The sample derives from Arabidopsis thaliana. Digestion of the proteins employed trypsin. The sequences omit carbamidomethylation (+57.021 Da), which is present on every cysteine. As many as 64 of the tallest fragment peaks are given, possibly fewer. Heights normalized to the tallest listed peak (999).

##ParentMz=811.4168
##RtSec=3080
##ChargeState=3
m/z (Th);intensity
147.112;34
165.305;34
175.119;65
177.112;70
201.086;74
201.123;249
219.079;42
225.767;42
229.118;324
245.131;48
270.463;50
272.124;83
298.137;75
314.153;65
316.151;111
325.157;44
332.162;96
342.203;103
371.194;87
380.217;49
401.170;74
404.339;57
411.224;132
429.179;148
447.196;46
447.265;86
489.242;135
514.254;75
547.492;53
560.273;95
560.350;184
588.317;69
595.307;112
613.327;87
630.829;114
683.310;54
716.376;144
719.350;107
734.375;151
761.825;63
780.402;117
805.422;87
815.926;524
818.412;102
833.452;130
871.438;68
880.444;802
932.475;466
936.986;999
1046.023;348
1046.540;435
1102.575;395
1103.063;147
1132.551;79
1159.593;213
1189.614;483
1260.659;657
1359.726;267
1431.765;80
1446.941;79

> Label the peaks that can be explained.
y1 +K at 147.112, y4 +GSR at 447.265, y5 +L at 560.350, y9 at 932.475, y11 +GL at 1102.575, y12 +S at 1189.614, y12^2 at 595.307, y13 +A at 1260.659, y13^2 at 630.829, y14 +V at 1359.726, y16^2 +EA at 780.402, y17^2 +A at 815.926, y18^2 +E at 880.444, y19^2 +L at 936.986, y21^2 +SM at 1046.023, b2 +LD at 229.118, b3 +L at 342.203, b5 +SM at 560.273, y18-H2O^2 at 871.438, b4-H2O at 411.224, a2 at 201.123, parent-H2O^3 at 805.422, internal EA at 201.086, internal SM at 219.079, internal ML at 245.131, internal AEA at 272.124, internal DLS-H2O at 298.137, internal LSM-H2O at 314.153, internal DLS at 316.151, internal LSM at 332.162, internal AEAV at 371.194

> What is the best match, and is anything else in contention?
1. LDLSMLEAEAVASGLGAEDLGSRK 0.99

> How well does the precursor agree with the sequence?
The calculated m/z is 811.4161, so the error is +0.9 ppm.